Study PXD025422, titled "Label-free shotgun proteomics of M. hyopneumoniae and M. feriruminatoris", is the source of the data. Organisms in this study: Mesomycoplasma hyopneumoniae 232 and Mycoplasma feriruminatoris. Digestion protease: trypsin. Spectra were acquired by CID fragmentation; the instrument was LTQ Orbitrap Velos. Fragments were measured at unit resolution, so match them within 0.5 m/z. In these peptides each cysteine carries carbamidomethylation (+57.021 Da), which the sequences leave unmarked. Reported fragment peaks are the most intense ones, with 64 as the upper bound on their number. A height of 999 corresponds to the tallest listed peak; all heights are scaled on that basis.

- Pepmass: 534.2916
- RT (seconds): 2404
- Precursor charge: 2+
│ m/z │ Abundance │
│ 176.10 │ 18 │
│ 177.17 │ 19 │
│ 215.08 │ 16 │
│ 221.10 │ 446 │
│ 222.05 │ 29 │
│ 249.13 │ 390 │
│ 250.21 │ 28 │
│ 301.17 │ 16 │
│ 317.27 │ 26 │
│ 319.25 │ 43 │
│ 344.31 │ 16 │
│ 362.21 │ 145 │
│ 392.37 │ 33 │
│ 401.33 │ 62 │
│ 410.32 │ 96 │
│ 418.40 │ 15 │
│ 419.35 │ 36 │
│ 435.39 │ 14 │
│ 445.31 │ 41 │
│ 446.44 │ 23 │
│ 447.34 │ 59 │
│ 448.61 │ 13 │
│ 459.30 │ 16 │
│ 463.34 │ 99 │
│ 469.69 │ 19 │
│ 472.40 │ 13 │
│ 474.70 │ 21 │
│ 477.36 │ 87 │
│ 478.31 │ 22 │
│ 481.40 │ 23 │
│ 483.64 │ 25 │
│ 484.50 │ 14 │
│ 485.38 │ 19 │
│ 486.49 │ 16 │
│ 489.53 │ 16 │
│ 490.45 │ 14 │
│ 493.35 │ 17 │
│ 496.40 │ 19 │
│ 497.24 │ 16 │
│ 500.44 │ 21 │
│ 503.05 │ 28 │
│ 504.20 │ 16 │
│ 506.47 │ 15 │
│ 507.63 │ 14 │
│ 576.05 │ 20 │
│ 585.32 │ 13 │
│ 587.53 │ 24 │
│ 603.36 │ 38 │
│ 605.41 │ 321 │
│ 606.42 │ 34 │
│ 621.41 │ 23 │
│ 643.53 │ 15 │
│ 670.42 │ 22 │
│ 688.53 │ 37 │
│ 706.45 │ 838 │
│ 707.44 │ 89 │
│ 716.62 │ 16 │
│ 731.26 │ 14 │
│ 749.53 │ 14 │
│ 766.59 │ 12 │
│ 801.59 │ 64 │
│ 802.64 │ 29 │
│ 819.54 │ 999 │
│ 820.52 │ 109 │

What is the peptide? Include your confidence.
TFITSAQTAK - 99%

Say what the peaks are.
| m/z | ion |
|---|---|
| 319.25 | y3 |
| 447.34 | y4 |
| 605.41 | y6 |
| 706.45 | y7 |
| 819.54 | y8 |
| 410.32 | y8++ |
| 249.13 | b2 |
| 362.21 | b3 |
| 463.34 | b4 |
| 621.41 | b6 |
| 500.44 | y5-H2O |
| 587.53 | y6-H2O |
| 688.53 | y7-H2O |
| 801.59 | y8-H2O |
| 445.31 | b4-H2O |
| 603.36 | b6-H2O |
| 221.10 | a2 |
| 606.42 | y6 isotope |
| 707.44 | y7 isotope |
| 802.64 | y8-H2O isotope |
| 820.52 | y8 isotope |

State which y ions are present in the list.
y3, y4, y6, y7 and y8.

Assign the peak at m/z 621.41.
The signal at m/z 621.41 corresponds to b6, namely the first 6 residues (TFITSA), charge 1+.

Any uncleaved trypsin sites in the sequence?
Missed cleavages: none.